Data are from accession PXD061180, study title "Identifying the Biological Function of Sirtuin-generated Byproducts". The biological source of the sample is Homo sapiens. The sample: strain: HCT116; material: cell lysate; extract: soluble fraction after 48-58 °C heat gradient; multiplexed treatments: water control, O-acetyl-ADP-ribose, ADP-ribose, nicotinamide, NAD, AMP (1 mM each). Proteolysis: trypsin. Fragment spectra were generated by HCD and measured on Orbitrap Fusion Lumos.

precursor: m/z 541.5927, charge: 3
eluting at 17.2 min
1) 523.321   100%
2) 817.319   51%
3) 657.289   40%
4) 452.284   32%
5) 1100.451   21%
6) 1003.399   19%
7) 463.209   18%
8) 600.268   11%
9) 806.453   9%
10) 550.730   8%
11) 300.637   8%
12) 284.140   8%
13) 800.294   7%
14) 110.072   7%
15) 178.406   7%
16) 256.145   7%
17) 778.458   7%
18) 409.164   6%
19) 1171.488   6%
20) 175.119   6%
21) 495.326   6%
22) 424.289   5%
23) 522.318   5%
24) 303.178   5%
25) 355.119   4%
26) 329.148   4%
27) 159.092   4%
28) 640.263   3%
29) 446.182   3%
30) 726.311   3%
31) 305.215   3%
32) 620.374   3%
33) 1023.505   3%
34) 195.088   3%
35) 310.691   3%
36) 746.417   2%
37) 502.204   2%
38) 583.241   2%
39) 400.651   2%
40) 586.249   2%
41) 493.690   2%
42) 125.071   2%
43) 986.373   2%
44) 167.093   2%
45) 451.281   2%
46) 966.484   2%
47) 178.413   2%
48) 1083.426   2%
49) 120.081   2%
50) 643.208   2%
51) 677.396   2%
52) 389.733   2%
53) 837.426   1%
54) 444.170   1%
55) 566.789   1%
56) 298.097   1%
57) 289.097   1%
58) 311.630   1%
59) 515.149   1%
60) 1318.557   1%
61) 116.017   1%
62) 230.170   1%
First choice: [+304.2071]-FAPWC[+57.0215]GHC[+57.0215]QR (prob. 99%)
Chemical formula: C65[13C]7H104N20[15N]2O17S2; Monoisotopic mass: 1621.7567 Da; Source protein: Thioredoxin domain-containing protein 5 (TXNDC5, Q8NBS9); Position in protein: 85-94; Protein's organism: Homo sapiens; Specificity: one end was not made by the enzyme; Residues whose order the peaks leave open: none
Fragment assignments:
1) 523.321   100% <b2>
2) 817.319   51% <y6>
3) 657.289   40% <y5>
4) 452.284   32% <b1>
5) 1100.451   21% <y8>
6) 1003.399   19% <y7>
7) 463.209   18% <y3>
8) 600.268   11% <y4>
9) 806.453   9% <b4>
10) 550.730   8% <y8^2+>
11) 300.637   8% <y4^2+>
12) 284.140   8% <int. PW>
13) 800.294   7% <y6-NH3>
14) 110.072   7% <imm H>
15) 178.406   7% <?>
16) 256.145   7% <int. PW-CO>
17) 778.458   7% <a4>
18) 409.164   6% <y6^2+>
19) 1171.488   6% <y9>
20) 175.119   6% <y1>
21) 495.326   6% <a2>
22) 424.289   5% <a1>
23) 522.318   5% <?>
24) 303.178   5% <y2>
25) 355.119   4% <int. C[+57.0215]GH>
26) 329.148   4% <y5^2+>
27) 159.092   4% <imm W>
28) 640.263   3% <y5-NH3>
29) 446.182   3% <y3-NH3>
30) 726.311   3% <?>
31) 305.215   3% <tag ion>
32) 620.374   3% <b3>
33) 1023.505   3% <b6>
34) 195.088   3% <int. GH>
35) 310.691   3% <?>
36) 746.417   2% <?>
37) 502.204   2% <y7^2+>
38) 583.241   2% <y4-NH3>
39) 400.651   2% <y6-NH3^2+>
40) 586.249   2% <y9^2+>
41) 493.690   2% <y7-NH3^2+>
42) 125.071   2% <?>
43) 986.373   2% <y7-NH3>
44) 167.093   2% <int. GH-CO>
45) 451.281   2% <?>
46) 966.484   2% <b5>
47) 178.413   2% <?>
48) 1083.426   2% <y8-NH3>
49) 120.081   2% <imm F>
50) 643.208   2% <?>
51) 677.396   2% <?>
52) 389.733   2% <?>
53) 837.426   1% <?>
54) 444.170   1% <int. PWC[+57.0215]>
55) 566.789   1% <?>
56) 298.097   1% <int. HC[+57.0215]>
57) 289.097   1% <int. C[+57.0215]Q>
58) 311.630   1% <?>
59) 515.149   1% <int. C[+57.0215]GHC[+57.0215]>
60) 1318.557   1% <?>
61) 116.017   1% <?>
62) 230.170   1% <?>